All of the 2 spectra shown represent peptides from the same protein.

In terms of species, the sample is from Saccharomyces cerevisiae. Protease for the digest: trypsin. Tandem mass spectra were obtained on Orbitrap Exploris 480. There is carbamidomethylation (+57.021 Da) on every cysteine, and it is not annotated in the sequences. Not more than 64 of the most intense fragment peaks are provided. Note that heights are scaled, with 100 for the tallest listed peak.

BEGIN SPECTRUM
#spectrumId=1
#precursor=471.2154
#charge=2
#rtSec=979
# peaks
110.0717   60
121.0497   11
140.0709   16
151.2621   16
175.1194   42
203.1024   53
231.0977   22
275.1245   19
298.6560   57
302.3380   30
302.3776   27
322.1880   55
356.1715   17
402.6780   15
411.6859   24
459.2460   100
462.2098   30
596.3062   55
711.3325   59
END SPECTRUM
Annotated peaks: 110.0717: Imm-H; 175.1194: y1; 203.1024: a2; 231.0977: b2; 275.1245: int(HH); 298.6560: y4(2+); 322.1880: y2; 356.1715: y5(2+); 411.6859: y6-H2O(2+); 459.2460: y3; 462.2098: precursor-H2O(2+); 596.3062: y4; 711.3325: y5
Peptide call: TEDHHFR (0.99)

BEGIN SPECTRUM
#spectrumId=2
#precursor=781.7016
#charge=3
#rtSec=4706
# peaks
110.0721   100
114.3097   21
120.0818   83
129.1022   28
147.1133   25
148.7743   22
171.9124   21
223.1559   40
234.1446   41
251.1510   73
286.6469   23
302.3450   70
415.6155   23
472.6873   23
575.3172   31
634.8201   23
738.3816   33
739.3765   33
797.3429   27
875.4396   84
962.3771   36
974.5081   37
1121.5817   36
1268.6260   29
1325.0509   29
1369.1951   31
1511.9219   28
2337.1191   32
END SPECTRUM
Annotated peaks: 110.0721: Imm-H; 120.0818: Imm-F; 129.1022: y1-H2O; 147.1133: y1; 223.1559: a2; 234.1446: y2; 251.1510: b2; 472.6873: b8-H2O(2+); 575.3172: y5; 634.8201: y10(2+); 738.3816: y6; 875.4396: y7; 962.3771: b8; 974.5081: y8; 1121.5817: y9
Peptide call: HLM[+15.9949]ENSSM[+15.9949]IFFVHYNNLSK (0.99)

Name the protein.
Large ribosomal subunit protein uL10m (MRPL11, P36521).

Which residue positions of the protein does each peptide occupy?
HLMENSSMIFFVHYNNLSK (59-77), TEDHHFR (78-84).

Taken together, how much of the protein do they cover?
Sequence coverage: 26/249 residues, 10%.